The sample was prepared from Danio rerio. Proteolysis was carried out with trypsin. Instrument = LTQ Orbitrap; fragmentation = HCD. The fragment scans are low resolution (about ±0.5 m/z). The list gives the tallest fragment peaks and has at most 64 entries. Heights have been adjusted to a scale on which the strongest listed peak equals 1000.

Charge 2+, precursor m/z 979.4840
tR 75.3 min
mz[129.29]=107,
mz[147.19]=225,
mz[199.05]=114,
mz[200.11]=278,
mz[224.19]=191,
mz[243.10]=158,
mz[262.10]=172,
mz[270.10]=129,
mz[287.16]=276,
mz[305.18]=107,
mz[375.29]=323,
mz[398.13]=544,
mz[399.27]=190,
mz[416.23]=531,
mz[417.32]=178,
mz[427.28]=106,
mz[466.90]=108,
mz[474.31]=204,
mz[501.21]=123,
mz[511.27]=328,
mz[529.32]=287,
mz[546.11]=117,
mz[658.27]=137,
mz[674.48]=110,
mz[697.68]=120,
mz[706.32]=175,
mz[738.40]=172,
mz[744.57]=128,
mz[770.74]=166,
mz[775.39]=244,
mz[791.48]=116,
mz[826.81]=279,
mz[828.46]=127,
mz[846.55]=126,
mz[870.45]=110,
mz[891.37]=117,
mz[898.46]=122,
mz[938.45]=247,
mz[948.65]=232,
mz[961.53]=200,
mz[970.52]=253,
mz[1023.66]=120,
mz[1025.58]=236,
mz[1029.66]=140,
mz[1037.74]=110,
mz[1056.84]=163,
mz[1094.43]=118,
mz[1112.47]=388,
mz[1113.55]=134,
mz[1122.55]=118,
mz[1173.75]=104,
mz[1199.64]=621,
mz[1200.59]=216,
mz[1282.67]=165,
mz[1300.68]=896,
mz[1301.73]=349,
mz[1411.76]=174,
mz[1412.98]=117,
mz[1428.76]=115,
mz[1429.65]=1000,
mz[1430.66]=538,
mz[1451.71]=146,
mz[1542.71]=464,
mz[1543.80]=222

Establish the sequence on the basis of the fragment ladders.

Neutral mass 1956.953 Da (precursor m/z 979.4840, 2+).

From the C-terminus, the y series, with water plus one proton (19.018) as its origin:
y1 147.19: +128.17 = K/Q
y2 262.10: +114.91 = D
y3 375.29: +113.19 = L/I
y4 474.31: +99.02 = V
y6 674.48: +200.17 = a mass that would fit A + E, or L/I + S, or T + V
y7 775.39: +100.91 = T
y8 938.45: +163.06 = Y
y9 1025.58: +87.13 = S
y10 1112.47: +86.89 = S
y11 1199.64: +87.17 = S
y12 1300.68: +101.04 = T
y13 1429.65: +128.97 = E
y14 1542.71: +113.06 = L/I
Beyond the last y ion, up to the whole peptide (MH+): 415.25 = an open gap

b series, reading in from the N-terminus, initial value a proton (1.007):
b(n) 416.23: +415.22 = an open gap
b(n) 529.32: +113.09 = L/I
b(n) 658.27: +128.95 = E
b(n) 846.55: +188.28 = a mass that would fit G + M, or S + T

Putting the steps together: (415.22 Da)LETSSSYT(200.17 Da)VLD(K/Q). This is not a full sequence. L stands for leucine or isoleucine, which have the same mass.

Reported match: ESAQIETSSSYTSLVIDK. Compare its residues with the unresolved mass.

Gap 415.22 -> ESAQ (415.170)
Gap 200.17 -> SL (200.116)
Calculated mass 1956.953 Da; observed 1956.953 Da.

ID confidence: confident
Ion assignments: y1+ at 147.19; b2-H2O+ at 199.05; y2+ at 262.10; b3-H2O+ at 270.10; y3+ at 375.29; b4-H2O+ at 398.13; b4-H2O+ isotope at 399.27; b4+ at 416.23; b4+ isotope at 417.32; y4+ at 474.31; a5+ at 501.21; b5-H2O+ at 511.27; b5+ at 529.32; b6+ at 658.27; y6+ at 674.48; y7+ at 775.39; b8-H2O+ at 828.46; b8+ at 846.55; y8+ at 938.45; parent-H2O++ at 970.52; y9+ at 1025.58; y10+ at 1112.47; y10+ isotope at 1113.55; y11+ at 1199.64; y11+ isotope at 1200.59; y12-H2O+ at 1282.67; y12+ at 1300.68; y12+ isotope at 1301.73; y13-H2O+ at 1411.76; y13+ at 1429.65; y13+ isotope at 1430.66; y14+ at 1542.71; y14+ isotope at 1543.80